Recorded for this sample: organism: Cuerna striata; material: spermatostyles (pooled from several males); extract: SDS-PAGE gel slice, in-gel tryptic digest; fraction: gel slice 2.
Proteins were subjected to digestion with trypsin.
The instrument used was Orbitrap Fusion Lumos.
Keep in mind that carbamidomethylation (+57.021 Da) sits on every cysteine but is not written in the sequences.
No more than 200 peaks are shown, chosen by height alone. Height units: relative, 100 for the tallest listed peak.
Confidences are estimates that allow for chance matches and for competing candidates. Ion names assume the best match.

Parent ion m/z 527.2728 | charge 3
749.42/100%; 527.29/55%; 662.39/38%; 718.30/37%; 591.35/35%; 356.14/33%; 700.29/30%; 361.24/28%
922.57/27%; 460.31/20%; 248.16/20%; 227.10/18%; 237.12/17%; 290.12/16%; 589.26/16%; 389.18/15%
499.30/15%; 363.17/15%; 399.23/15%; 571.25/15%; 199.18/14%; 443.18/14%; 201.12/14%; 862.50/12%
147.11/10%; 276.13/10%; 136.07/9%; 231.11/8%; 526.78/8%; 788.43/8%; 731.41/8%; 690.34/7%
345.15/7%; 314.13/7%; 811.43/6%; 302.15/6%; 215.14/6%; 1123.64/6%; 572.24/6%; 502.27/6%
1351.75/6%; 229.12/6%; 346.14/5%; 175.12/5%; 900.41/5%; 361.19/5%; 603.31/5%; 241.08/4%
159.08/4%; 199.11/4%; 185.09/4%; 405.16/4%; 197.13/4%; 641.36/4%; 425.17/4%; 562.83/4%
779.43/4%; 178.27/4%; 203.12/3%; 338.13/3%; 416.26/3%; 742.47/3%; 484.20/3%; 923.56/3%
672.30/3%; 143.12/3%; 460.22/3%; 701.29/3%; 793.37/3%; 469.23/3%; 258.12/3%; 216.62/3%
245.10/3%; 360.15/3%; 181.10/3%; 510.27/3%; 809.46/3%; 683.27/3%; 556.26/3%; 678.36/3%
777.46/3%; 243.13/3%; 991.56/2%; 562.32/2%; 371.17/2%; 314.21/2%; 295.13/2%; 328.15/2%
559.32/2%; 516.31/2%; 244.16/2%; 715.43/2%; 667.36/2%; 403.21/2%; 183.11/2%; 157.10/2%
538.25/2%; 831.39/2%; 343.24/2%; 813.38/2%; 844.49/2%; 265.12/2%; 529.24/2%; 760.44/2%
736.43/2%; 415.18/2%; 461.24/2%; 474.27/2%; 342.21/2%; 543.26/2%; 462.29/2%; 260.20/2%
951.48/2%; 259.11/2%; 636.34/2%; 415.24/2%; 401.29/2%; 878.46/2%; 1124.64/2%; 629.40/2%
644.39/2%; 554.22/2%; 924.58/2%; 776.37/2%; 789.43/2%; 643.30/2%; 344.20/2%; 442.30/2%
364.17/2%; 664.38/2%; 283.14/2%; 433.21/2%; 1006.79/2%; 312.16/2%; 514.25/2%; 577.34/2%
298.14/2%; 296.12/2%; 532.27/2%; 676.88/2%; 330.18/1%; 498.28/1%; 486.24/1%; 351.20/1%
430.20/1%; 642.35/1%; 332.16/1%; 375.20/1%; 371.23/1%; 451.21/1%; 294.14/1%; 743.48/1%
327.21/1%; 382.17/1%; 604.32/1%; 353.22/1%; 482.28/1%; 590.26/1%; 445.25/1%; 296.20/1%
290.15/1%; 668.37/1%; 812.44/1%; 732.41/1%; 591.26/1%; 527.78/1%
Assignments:
147.11: y1 +K
248.16: y2 +T
361.24: y3 +L
460.31: y4 +V
591.35: y5 +M
662.39: y6 +A
749.42: y7 +S
862.50: y8 +I
276.13: b2 +QF
363.17: b3 +S
460.22: b4 +P
589.26: b5 +E
718.30: b6 +E
831.39: b7 +I
343.24: y3-H2O
442.30: y4-H2O
731.41: y7-H2O
844.49: y8-H2O
258.12: b2-H2O
259.11: b2-NH3
345.15: b3-H2O
346.14: b3-NH3
571.25: b5-H2O
700.29: b6-H2O
813.38: b7-H2O
900.41: b8-H2O
157.10: int(SP-CO)
159.08: int(SA)
183.11: int(IS-H2O)
185.09: int(SP)
197.13: int(LT-H2O)
199.11: int(PE-CO)
201.12: int(IS)
203.12: int(MV-CO)
215.14: int(LT)
227.10: int(PE)
231.11: int(MV)
243.13: int(EI)
290.12: int(SAM)
296.12: int(SPE-H2O)
296.20: int(VLT-H2O)
302.15: int(AMV)
314.13: int(SPE)
314.21: int(VLT)
332.16: int(FSP)
338.13: int(PEE-H2O)
344.20: int(MVL)
356.14: int(PEE)
389.18: int(SAMV)
443.18: int(SPEE)
445.25: int(MVLT)
469.23: int(PEEI)
556.26: int(PEEIS)
364.17: b3 M+1
590.26: b5 M+1
591.26: b5 M+2
701.29: b6-H2O M+1
732.41: y7-H2O M+1
Possible sequences:
#1 QFSPEEISAMVLTK	99%
Modified residues: none
Monoisotopic mass: 1578.7963 Da
Share of listed intensity explained: 60%
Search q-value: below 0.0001
Protein match: Uncharacterized protein (g.27094, A0A1B6F5Q6)
Protein positions: 112-125
Neutral mass: 1578.797 Da